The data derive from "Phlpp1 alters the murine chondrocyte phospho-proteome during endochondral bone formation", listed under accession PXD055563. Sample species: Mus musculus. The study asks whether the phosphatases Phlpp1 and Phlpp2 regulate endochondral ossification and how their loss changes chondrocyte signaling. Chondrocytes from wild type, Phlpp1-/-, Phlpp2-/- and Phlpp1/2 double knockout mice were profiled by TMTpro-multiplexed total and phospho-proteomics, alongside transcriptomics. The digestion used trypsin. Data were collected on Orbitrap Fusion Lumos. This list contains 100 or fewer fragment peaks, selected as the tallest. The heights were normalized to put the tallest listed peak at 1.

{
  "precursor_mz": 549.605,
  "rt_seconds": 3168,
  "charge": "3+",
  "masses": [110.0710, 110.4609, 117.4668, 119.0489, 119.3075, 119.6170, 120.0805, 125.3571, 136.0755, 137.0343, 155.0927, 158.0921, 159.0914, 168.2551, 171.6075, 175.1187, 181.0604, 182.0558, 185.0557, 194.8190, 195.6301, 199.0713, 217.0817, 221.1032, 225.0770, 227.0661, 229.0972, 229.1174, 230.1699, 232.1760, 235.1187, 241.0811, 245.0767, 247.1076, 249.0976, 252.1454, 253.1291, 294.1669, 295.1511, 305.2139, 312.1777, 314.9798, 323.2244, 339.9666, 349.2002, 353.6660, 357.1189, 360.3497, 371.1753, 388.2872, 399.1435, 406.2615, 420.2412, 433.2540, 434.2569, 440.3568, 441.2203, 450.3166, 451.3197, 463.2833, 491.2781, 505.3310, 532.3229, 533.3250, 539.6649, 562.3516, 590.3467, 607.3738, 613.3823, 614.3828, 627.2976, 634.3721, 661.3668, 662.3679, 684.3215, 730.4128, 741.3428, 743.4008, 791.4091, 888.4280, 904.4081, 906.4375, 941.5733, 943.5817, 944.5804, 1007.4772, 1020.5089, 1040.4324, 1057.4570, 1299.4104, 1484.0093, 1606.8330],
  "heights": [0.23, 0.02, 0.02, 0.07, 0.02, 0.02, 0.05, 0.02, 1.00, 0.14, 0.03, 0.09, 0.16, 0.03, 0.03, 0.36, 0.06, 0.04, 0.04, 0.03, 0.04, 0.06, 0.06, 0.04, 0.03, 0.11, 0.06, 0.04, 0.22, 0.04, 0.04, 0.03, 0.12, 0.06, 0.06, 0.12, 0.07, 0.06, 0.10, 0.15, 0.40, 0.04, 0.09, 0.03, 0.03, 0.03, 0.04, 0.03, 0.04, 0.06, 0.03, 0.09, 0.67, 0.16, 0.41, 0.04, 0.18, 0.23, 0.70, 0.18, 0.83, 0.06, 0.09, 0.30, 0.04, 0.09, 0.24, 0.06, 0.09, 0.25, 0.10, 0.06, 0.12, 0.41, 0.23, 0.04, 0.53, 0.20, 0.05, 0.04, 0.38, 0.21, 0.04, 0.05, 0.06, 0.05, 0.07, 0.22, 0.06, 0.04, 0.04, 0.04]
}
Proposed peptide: [+304.2071]-DAVH[+15.9949]YGGWEHR - 90%
Chemical formula: C67[13C]7H104N20[15N]2O21
Theoretical neutral mass: 1645.7922 Da
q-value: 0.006
Protein: Neutral alpha-glucosidase AB (Ganab, Q8BHN3)
Residues: 559-569
Taxon: Mus musculus
Ion assignments:
* 175.1187 = y1
* 312.1777 = y2
* 441.2203 = y3
* 627.2976 = y4
* 684.3215 = y5
* 741.3428 = y6
* 371.1753 = y6²⁺
* 904.4081 = y7
* 1057.4570 = y8
* 420.2412 = b1
* 491.2781 = b2
* 590.3467 = b3
* 743.4008 = b4
* 1020.5089 = b7
* 158.0921 = y1-NH3
* 294.1669 = y2-H2O
* 295.1511 = y2-NH3
* 1040.4324 = y8-NH3
* 463.2833 = a2
* 562.3516 = a3
* 253.1291 = int(VH[+15.9949])
* 110.0710 = Imm-H
* 136.0755 = Imm-Y
* 159.0914 = Imm-W
* 305.2139 = whole tag